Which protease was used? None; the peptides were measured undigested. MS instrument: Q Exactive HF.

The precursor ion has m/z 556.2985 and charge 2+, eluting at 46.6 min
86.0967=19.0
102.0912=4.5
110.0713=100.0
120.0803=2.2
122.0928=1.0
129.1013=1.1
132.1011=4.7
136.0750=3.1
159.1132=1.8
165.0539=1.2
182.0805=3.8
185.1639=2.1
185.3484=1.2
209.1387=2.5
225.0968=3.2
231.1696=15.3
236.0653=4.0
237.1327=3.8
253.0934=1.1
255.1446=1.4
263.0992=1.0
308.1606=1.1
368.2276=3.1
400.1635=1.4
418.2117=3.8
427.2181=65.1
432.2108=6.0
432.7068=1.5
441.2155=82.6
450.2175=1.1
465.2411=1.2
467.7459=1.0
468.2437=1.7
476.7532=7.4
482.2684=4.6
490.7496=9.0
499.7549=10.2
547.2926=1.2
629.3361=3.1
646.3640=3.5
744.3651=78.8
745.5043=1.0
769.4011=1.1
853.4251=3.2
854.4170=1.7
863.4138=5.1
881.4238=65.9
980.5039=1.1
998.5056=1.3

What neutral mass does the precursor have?
Result 1110.582 Da; calc: (m/z − 1.00728) × 2.

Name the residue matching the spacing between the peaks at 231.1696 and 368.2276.
The residue mass of histidine (H) is 137.0589, which matches the gap of 137.0580.

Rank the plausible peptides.
[-17.0265]-QTIRFDHVI (confident)

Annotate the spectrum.
y1 +I at 132.1011, y2 +V at 231.1696, y3 +H at 368.2276, b4 at 482.2684, b5 +F at 629.3361, b6 +D at 744.3651, b7 +H at 881.4238, b7++ at 441.2155, b8++ +V at 490.7496, y6-NH3 at 769.4011, b3-H2O at 308.1606, b4-NH3 at 465.2411, b7-H2O at 863.4138, b7-H2O++ at 432.2108, b7-NH3++ at 432.7068, a7 at 853.4251, precursor-H2O++ at 547.2926, internal HV-CO at 209.1387, internal DH-CO at 225.0968, internal HV at 237.1327, internal DH at 253.0934, internal FD at 263.0992, internal FDH at 400.1635, imm(L/I) at 86.0967, imm(H) at 110.0713, imm(F) at 120.0803, a7 13C at 854.4170

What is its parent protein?
Complement C1q subcomponent subunit B (C1QB, P02746), residues 138 to 146.

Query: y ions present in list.
y1, y2 and y3.

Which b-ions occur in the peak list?
b4, b5, b6, b7 and b8.